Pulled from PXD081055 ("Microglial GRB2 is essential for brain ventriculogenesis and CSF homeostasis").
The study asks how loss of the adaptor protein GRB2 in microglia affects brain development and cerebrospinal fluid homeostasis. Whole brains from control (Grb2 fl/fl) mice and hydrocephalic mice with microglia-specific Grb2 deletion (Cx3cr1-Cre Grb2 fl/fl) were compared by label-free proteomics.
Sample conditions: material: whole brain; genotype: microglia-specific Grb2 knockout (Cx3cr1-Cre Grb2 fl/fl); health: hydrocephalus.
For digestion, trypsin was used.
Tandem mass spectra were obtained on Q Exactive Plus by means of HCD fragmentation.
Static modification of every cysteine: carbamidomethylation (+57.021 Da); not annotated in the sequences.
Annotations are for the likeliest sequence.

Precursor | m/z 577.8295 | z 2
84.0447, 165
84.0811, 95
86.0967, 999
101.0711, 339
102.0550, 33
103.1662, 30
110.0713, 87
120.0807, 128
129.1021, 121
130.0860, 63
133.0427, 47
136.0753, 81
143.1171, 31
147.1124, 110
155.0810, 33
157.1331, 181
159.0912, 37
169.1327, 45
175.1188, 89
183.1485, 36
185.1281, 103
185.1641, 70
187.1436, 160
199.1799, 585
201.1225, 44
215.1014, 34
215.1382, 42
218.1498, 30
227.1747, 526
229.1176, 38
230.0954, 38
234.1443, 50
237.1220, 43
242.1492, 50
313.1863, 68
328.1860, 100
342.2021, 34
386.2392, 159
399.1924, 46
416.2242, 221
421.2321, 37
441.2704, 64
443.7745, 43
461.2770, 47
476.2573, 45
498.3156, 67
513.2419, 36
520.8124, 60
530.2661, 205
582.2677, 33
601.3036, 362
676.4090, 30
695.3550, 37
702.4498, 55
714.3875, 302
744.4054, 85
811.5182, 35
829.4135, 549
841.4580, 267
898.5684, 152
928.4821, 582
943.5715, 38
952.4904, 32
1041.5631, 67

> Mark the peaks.
86.0967 imm L/I, 157.1331 internal-LA-CO, 175.1188 y1, 185.1281 internal-LA, 199.1799 a2, 201.1225 internal-DL-CO, 215.1014 internal-VD, 227.1747 b2, 229.1176 internal-DL, 328.1860 internal-LVD, 416.2242 y4, 441.2704 b4, 513.2419 y5-NH3, 530.2661 y5, 601.3036 y6, 714.3875 y7, 829.4135 y8, 928.4821 y9, 1041.5631 y10

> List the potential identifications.
ILVDLANPSGR
Confidence in the match: 99%
Not ruled out: n/a

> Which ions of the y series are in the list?
y1, y4, y5, y6, y7, y8, y9 and y10.

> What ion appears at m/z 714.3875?
The signal at m/z 714.3875 corresponds to y7, namely the last 7 residues (LANPSGR), charge 1+.

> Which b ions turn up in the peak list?
b2 and b4.